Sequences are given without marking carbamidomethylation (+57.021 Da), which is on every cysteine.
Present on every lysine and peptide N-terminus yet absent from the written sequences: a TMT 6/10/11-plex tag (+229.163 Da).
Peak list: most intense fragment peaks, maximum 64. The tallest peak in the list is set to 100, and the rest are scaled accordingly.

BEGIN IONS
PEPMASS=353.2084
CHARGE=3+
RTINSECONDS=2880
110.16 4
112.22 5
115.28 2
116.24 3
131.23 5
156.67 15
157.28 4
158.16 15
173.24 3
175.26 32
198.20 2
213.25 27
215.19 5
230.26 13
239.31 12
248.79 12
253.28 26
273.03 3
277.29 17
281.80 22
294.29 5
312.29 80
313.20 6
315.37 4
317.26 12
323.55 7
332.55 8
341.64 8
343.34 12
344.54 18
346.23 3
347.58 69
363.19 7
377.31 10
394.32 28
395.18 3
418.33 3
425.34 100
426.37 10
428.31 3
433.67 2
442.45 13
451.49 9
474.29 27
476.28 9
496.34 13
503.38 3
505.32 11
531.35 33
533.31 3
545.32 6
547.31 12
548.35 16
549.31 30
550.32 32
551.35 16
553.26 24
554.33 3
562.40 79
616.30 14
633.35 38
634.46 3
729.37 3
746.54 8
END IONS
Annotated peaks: 110.16 = imm H | 156.67 = y2(2+) | 158.16 = y1-NH3 | 175.26 = y1 | 213.25 = y3(2+) | 248.79 = y4(2+) | 277.29 = y5(2+) | 294.29 = y2-H2O | 312.29 = y2 | 317.26 = b4(2+) | 347.58 = precursor-H2O(3+) | 377.31 = b1 | 425.34 = y3 | 426.37 = y3+i | 442.45 = b6(2+) | 496.34 = y4 | 505.32 = b2 | 545.32 = b3-NH3 | 553.26 = y5 | 554.33 = y5+i | 562.40 = b3 | 633.35 = b4 | 634.46 = b4+i | 746.54 = b5
Possible sequences: {"FQGALHR": "high, 99%"}
Modifications: only the fixed ones | Chemical formula: C45[13C]4H77N14[15N]O11 | Explained intensity: 59% | Bonds covered: 6 of 6 | Protein: Signal recognition particle subunit SRP68 (PAPYR_11330, A0ABQ8U6U6) | Precursor neutral mass: 1056.603 Da

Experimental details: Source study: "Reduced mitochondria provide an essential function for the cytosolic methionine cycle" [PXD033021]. The sample material stems from Paratrimastix pyriformis. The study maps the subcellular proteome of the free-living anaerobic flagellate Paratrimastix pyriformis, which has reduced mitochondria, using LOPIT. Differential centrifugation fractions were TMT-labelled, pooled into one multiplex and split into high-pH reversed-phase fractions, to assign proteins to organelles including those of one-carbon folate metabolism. Recorded for this sample: material: cells; tmt channels: differential centrifugation subcellular fractions (LOPIT). Digestion was done with trypsin. Precursors were fragmented using CID; instrument: Orbitrap Fusion. Expect fragment mass errors of up to 0.5 m/z.